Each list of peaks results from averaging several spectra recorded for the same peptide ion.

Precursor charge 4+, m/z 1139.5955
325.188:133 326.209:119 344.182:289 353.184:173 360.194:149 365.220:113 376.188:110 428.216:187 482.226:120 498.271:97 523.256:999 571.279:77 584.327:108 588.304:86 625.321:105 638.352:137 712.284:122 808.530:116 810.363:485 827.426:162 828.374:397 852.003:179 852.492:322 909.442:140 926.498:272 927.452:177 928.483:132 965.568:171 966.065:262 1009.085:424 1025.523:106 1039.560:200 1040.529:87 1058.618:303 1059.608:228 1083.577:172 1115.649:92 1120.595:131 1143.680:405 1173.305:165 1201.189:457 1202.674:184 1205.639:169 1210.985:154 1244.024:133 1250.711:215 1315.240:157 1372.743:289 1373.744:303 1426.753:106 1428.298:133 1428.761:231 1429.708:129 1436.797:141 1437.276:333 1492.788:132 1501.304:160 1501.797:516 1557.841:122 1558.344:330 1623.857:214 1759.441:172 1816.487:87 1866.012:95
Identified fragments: y7 = 808.530 | y15^2 = 852.003 | y18^2 = 965.568 | y19^2 = 1009.085 | y20^2 = 1058.618 | y22^2 = 1143.680 | y23^2 = 1201.189 | y24^2 = 1250.711 | y25^2 = 1315.240 | y26^2 = 1372.743 | y27^2 = 1436.797 | y28^2 = 1501.304 | y29^2 = 1557.841 | b3 = 353.184 | b4 = 482.226 | b6 = 712.284 | y28-17^2 = 1492.788 | a3 = 325.188 | y15^2+i = 852.492 | y18^2+i = 966.065 | y27^2+i = 1437.276 | y28^2+i = 1501.797 | y29^2+i = 1558.344
Putative IDs:
* E(pyro)QLEDN(deam)VVLGTLM(ox)LEQDEVDGLVSGAVHTTANTIRPPLQLIK: 0.75
* E(pyro)QLEDNVVLGTLM(ox)LEQ(deam)DEVDGLVSGAVHTTANTIRPPLQLIK: 0.10
Source protein: Phosphate acetyltransferase (pta, P0A9M8)
Residues: 488-529
Organism: Escherichia coli

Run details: Sample origin: Escherichia coli. Fragmentation used: HCD.